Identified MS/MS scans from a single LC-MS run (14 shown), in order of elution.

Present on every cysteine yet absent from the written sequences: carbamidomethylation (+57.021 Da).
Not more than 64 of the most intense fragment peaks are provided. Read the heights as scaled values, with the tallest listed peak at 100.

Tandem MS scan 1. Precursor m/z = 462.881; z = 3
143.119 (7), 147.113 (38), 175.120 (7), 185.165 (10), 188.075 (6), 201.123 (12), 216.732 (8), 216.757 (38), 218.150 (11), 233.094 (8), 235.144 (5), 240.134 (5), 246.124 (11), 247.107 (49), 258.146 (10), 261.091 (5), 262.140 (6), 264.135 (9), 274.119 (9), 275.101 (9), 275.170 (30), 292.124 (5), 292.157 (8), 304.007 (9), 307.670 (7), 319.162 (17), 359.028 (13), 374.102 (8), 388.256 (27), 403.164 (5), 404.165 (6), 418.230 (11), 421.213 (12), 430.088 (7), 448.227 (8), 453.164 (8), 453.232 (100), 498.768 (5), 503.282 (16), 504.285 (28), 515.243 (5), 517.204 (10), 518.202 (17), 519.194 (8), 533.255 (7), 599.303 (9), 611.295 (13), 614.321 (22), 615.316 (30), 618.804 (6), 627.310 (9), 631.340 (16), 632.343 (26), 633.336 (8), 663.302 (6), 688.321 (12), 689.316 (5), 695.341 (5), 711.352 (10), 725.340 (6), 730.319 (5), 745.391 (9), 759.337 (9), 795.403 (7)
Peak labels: y(1) 147.113, y(2) 262.140, y(3) 319.162, y(4) 418.230, b(4) 448.227, y(5)-H2O 515.243, y(5) 533.255, b(5) 611.295, b(6) 725.340
Leading candidate: YRAGYNEDVGDK
Posterior probability: 90%
Modifications: none | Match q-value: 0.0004
Further peaks fit a co-eluting peptide: QYQDLGAK (2+), giving y(2) 218.150, y(3) 275.170, y(4) 388.256, y(5) 503.282, y(6) 631.340

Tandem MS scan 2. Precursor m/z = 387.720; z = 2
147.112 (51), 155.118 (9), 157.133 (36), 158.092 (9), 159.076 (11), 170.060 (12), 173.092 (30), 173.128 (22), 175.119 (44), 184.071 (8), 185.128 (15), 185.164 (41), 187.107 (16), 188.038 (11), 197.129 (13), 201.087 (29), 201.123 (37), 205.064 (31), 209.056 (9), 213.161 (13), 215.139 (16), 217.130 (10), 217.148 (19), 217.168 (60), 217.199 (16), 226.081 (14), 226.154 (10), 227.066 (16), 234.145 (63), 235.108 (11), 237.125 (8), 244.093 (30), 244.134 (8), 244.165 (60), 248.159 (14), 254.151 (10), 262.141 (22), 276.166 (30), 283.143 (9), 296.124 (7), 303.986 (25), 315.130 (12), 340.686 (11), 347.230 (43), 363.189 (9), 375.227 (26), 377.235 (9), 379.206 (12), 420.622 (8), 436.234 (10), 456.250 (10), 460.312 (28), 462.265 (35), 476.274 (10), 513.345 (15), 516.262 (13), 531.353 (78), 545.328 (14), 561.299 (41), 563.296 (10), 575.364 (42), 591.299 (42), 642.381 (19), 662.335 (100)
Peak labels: y(1) 147.112, b(2)-H2O 226.081, b(2)-NH3 227.066, y(2) 234.145, b(2) 244.093, b(3) 315.130, y(3) 347.230, p-NH3++ 379.206, y(4) 460.312, y(5) 531.353, y(6)-NH3 642.381
Leading candidate: DQALLSK
Posterior probability: 98%
Modifications: none | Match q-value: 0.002
Further peaks fit a co-eluting peptide: LADLDTK (2+), giving b(2) 185.128, y(2) 248.159, y(3) 363.189, y(4) 476.274, y(5) 591.299, y(6) 662.335

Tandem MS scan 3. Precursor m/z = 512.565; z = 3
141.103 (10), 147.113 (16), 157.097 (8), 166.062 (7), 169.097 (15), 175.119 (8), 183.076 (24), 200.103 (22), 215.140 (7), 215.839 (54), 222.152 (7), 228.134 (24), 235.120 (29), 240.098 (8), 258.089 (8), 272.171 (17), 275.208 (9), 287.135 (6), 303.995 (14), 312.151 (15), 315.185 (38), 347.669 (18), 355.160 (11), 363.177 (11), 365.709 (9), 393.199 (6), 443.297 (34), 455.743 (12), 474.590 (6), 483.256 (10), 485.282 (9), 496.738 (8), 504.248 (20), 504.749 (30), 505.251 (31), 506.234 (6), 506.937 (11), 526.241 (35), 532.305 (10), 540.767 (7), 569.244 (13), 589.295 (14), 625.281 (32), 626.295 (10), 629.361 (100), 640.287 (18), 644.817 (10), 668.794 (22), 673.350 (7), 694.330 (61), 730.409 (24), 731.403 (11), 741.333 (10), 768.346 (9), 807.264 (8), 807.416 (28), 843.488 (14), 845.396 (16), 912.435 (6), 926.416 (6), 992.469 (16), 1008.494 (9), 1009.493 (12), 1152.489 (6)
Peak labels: y(1) 147.113, b(2)-NH3 183.076, b(2) 200.103, y(4)++ 222.152, y(2) 275.208, b(3) 287.135, y(4) 443.297, y(9)++ 496.738, y(11)++ 625.281, y(12)++ 668.794, y(6) 673.350, p++ 768.346, y(8) 845.396, y(9) 992.469, y(10) 1152.489
Leading candidate: AQSPCFGDDDPAKK
Posterior probability: 99%
Modifications: only the fixed ones | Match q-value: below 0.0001

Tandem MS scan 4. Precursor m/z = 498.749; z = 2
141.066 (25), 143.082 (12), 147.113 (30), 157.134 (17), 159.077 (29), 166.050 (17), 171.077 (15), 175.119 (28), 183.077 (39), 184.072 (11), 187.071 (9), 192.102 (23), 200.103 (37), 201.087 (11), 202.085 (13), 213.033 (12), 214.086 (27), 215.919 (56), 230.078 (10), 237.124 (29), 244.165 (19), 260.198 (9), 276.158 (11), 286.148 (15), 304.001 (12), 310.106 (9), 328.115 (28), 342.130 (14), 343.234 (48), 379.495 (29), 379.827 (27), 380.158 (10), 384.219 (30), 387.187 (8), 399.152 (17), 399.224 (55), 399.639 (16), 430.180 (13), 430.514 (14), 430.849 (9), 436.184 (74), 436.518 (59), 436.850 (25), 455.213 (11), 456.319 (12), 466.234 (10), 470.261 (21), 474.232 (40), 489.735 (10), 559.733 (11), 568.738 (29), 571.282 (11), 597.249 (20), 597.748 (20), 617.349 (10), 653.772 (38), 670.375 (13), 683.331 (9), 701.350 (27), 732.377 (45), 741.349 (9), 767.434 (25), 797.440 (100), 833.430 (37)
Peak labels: y(1) 147.113, a(2) 237.124, y(2) 276.158, y(3)-H2O 387.187, y(5) 617.349, y(6) 732.377, y(7) 833.430
Leading candidate: YTDLVEEK
Posterior probability: 90%
Modifications: none | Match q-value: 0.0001

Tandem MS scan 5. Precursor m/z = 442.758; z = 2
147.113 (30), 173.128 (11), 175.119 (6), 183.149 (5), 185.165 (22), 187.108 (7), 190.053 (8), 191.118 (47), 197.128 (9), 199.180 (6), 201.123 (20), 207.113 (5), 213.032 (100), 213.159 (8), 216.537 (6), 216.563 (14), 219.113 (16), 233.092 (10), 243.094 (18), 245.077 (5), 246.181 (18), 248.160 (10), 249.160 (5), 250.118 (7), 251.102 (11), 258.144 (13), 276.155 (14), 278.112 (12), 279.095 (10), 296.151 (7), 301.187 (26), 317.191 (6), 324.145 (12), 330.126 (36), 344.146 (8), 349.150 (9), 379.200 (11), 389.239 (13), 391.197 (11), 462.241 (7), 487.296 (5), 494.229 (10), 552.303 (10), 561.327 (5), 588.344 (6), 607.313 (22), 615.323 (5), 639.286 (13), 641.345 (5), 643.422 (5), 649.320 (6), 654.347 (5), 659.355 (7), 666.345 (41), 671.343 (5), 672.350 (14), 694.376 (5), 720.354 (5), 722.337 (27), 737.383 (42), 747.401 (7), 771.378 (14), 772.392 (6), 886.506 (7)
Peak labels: y(1) 147.113, a(2) 185.165, y(2)-NH3 187.108, b(2) 213.159, y(3) 301.187, y(6)-H2O 654.347, y(6) 672.350
Leading candidate: LVEIEPGK
Posterior probability: 85%
Modifications: none | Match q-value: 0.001
Further peaks fit a co-eluting peptide: FANYIEK (2+), giving b(2) 219.113, y(2) 276.155, y(3) 389.239, y(4) 552.303, y(5) 666.345, y(6) 737.383

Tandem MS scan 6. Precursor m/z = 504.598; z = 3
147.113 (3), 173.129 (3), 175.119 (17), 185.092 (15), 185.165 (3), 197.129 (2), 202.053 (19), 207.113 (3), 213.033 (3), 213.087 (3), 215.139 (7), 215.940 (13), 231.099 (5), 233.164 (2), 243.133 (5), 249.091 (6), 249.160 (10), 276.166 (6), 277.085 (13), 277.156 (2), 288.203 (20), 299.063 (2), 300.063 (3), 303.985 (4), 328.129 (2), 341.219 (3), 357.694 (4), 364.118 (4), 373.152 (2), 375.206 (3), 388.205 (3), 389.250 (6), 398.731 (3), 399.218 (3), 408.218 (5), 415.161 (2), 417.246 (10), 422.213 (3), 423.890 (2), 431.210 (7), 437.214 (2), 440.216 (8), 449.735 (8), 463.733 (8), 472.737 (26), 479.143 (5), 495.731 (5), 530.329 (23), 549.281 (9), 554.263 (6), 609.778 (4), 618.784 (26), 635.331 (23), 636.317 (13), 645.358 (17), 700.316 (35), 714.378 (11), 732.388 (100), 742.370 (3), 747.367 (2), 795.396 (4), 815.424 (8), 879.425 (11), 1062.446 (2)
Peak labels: y(1) 175.119, a(2) 215.139, b(2) 243.133, y(2) 288.203, y(11)+++ 423.890, b(10)-H2O++ 554.263, y(11)++ 635.331
Leading candidate: IEPDRAQADEVLR
Posterior probability: 85%
Modifications: none | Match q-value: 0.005

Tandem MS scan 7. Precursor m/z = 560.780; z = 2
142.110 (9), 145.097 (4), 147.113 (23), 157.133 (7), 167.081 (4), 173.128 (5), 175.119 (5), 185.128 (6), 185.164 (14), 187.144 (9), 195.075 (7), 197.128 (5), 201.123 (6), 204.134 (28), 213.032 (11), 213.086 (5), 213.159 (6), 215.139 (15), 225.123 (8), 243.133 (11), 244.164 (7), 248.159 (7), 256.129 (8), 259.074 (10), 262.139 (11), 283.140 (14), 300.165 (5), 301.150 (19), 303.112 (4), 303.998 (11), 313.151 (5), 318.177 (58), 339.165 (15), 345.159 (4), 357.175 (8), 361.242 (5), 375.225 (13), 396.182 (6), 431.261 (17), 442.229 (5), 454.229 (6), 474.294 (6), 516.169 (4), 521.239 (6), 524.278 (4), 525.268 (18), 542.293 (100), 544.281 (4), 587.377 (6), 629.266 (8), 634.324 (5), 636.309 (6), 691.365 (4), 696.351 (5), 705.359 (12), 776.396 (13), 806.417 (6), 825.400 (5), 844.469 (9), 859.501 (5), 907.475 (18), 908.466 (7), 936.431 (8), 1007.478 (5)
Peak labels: y(1) 147.113, a(2) 157.133, b(2) 185.128, b(3) 345.159, y(4) 521.239, y(5) 634.324, y(6) 705.359, y(7) 776.396, y(8) 936.431
Leading candidate: IACAAIDCVK
Posterior probability: 90%
Modifications: only the fixed ones | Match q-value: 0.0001

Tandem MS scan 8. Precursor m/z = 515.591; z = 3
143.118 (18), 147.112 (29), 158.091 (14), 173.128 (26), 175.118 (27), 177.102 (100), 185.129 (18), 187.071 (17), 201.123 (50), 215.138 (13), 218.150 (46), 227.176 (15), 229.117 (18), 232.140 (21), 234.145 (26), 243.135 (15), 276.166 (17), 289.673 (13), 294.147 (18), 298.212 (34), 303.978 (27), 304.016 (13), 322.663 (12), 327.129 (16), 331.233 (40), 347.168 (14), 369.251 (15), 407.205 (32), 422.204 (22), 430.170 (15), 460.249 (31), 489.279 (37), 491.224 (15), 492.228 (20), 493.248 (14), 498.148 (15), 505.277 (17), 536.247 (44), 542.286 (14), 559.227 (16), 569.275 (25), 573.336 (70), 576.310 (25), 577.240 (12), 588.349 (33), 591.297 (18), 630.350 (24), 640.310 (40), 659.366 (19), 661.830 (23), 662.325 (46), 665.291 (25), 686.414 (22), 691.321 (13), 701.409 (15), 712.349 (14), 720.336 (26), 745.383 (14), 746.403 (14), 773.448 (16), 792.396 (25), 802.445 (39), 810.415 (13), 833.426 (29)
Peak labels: y(1) 147.112, a(2) 177.102, y(2) 234.145, y(4) 492.228, y(9)++ 542.286, y(5) 591.297, y(11)-H2O++ 661.830, y(11)-NH3++ 662.325, b(12)-NH3++ 691.321, y(6) 720.336, y(7) 833.426
Leading candidate: GFQEHIIEVEESK
Posterior probability: 99%
Modifications: none | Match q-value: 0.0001
Further peaks fit a co-eluting peptide: EGASILLDGR (2+), giving y(1) 175.118, b(2) 187.071, y(2) 232.140, y(3) 347.168, y(4) 460.249, y(5) 573.336, y(6) 686.414, y(7) 773.448

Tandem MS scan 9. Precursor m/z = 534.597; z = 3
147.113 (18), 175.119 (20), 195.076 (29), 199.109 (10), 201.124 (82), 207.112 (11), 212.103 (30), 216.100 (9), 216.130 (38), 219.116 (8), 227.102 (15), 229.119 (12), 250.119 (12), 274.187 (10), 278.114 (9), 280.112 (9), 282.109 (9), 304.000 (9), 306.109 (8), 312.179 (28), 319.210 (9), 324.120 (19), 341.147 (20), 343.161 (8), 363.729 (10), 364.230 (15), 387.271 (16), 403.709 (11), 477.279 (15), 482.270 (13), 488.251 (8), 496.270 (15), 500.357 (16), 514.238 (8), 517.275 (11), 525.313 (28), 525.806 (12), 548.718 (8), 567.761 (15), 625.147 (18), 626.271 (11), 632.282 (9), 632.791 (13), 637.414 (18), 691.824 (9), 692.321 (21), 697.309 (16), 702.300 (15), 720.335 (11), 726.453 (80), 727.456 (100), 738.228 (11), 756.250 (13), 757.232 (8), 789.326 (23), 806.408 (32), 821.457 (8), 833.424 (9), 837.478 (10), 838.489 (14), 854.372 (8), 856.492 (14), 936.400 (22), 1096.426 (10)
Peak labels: y(1) 175.119, y(6)++ 403.709, b(5) 626.271, y(5)-NH3 692.321, b(6) 697.309, y(6) 806.408
Leading candidate: HCSLQAVPEEIYR
Posterior probability: 90%
Modifications: only the fixed ones | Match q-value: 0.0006

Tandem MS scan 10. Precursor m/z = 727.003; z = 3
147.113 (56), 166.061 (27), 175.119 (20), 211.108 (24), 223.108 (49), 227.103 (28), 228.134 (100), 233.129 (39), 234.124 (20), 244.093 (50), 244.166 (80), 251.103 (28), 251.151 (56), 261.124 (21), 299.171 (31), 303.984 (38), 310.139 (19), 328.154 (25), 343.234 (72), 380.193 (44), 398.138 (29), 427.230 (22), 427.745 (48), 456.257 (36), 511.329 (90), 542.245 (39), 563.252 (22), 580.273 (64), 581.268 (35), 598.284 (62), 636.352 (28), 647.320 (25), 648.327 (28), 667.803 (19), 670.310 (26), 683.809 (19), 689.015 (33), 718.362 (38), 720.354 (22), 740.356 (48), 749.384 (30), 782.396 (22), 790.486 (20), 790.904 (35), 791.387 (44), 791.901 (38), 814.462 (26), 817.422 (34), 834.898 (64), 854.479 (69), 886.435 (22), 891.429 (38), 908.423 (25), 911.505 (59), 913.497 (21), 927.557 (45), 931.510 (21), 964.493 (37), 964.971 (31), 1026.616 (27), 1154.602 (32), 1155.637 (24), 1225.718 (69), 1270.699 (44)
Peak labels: y(1) 147.113, a(2) 223.108, b(2) 251.103, b(3) 398.138, y(6) 749.384, y(14)++ 791.387, y(15)++ 834.898, y(7) 886.435, y(16)++ 891.429, y(17)++ 964.971
Leading candidate: SYM[Oxidation]ISADMAHAVHPNYLDK
Posterior probability: 90%
Modifications: oxidation on M3 | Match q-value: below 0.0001

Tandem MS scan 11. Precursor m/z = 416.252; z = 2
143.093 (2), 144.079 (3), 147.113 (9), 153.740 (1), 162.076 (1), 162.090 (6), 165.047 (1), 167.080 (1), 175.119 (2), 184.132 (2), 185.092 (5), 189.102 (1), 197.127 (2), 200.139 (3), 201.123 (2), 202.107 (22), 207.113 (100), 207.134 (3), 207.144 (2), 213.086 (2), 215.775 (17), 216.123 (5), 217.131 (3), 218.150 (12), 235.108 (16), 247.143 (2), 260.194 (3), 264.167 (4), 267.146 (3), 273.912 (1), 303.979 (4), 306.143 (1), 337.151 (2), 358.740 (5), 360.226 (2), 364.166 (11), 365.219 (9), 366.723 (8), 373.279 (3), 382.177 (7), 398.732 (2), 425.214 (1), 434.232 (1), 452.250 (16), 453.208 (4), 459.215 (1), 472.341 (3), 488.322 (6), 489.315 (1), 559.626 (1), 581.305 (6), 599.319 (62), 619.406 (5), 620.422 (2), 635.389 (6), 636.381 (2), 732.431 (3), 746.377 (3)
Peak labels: y(1) 147.113, a(2) 185.092, b(2) 213.086, y(2) 260.194, y(6)++ 358.740, y(3) 373.279, b(4) 459.215, y(4) 472.341, y(5) 619.406
Leading candidate: DPFVLIK
Posterior probability: 90%
Modifications: none | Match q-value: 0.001

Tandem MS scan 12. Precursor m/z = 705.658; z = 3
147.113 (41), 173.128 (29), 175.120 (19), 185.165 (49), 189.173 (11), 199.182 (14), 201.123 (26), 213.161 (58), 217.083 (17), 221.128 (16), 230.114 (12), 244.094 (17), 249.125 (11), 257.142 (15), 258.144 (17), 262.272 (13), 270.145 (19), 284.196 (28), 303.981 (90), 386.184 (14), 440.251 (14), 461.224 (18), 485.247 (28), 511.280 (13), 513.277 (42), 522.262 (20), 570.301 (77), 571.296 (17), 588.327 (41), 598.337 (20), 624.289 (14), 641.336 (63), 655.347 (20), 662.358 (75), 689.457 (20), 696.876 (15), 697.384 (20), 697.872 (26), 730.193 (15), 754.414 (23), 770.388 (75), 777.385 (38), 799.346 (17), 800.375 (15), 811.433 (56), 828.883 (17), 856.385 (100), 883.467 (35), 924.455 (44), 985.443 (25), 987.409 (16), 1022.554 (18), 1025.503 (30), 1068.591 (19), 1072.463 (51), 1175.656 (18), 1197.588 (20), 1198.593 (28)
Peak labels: y(1) 147.113, a(2) 221.128, b(2) 249.125, b(3) 386.184, b(4) 485.247, b(9)++ 522.262, b(5) 598.337, b(6) 655.347, b(7) 770.388, y(7) 856.385, b(8) 883.467, y(8) 985.443, b(9)-H2O 1025.503, y(9) 1072.463
Leading candidate: TFHVLGDLCSEGDCTYLK
Posterior probability: 99%
Modifications: only the fixed ones | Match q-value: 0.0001
Further peaks fit a co-eluting peptide: VLATTFDPYLGGR (2+), giving y(1) 175.120, b(2) 213.161, b(3) 284.196, y(7) 777.385, y(8) 924.455, y(11) 1197.588

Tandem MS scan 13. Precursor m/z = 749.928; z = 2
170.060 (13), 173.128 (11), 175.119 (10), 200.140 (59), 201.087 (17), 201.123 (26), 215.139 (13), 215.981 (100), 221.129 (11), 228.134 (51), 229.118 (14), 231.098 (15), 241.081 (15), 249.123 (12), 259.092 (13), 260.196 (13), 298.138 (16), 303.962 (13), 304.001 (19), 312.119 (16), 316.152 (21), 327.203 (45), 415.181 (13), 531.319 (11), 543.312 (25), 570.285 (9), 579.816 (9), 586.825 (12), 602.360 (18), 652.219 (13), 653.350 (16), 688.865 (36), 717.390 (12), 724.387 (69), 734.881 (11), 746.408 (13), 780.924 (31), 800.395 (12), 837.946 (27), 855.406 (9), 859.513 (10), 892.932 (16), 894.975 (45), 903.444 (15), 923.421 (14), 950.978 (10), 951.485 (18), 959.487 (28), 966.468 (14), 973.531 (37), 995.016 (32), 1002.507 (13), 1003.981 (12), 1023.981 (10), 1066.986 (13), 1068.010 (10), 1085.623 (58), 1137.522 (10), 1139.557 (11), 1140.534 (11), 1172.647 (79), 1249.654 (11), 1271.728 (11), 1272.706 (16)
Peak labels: a(2) 200.140, b(2) 228.134, y(2) 260.196, b(3) 327.203, y(11)++ 543.312, y(12)++ 586.825, y(9) 859.513, y(11) 1085.623, y(12) 1172.647, y(13) 1271.728
Leading candidate: NLVSPEGTLATVGLK
Posterior probability: 90%
Modifications: none | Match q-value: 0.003

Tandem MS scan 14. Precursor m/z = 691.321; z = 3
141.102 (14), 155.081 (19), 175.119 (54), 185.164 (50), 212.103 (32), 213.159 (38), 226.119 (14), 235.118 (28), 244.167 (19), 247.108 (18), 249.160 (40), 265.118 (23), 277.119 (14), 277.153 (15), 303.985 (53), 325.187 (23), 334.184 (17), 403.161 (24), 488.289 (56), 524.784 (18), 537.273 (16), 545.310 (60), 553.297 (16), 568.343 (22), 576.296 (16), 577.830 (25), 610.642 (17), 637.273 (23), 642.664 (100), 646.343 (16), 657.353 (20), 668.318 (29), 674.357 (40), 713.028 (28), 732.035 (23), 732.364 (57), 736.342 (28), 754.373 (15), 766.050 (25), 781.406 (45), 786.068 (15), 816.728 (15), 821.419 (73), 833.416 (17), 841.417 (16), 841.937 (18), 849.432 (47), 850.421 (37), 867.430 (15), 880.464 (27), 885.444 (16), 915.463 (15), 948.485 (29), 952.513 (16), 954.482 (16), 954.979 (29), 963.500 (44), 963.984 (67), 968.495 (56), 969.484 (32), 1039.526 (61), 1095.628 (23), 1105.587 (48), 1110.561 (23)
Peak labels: a(2) 185.164, b(2) 213.159, y(2)-NH3 277.153, y(4) 488.289, y(5) 545.310, y(6) 674.357, y(7) 821.419, y(8) 968.495, y(9) 1039.526, y(10) 1110.561
Leading candidate: LVTGSDDNCAAFFEGPPFK
Posterior probability: 90%
Modifications: only the fixed ones | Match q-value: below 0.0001

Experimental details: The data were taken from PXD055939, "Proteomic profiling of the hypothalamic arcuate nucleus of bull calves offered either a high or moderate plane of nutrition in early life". organism=Bos taurus. Proteolytic enzyme: trypsin. Setup: Q Exactive HF, HCD.